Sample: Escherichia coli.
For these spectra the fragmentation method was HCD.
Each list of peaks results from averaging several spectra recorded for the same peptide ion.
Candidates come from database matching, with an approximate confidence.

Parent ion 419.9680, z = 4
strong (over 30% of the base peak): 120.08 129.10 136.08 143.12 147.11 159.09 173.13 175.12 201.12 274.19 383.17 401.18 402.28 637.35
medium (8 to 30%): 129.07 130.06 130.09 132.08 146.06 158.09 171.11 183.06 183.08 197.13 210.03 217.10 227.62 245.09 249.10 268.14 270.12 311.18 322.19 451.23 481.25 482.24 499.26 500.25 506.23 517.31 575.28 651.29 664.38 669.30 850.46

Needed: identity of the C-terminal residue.
Lysine, K.

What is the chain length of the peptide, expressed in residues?
It has 13 residues.

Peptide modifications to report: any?
No, nothing to report.

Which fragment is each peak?
147.11	y1 +K
402.28	y3 +VR
517.31	y4 +D
664.38	y5 +F
850.46	y6 +W
401.18	b3 +ERD
500.25	b4 +V
129.10	y1-H2O
130.09	y1-NH3
481.25	y7-NH3++
268.14	b2-H2O
383.17	b3-H2O
482.24	b4-H2O
499.26	RDVQ internal
120.08	immonium F
159.09	immonium W

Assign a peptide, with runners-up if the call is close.
ERDVQAQWFDVRK
ID confidence: firm
Next best: none found

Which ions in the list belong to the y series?
y1, y3, y4, y5 and y6.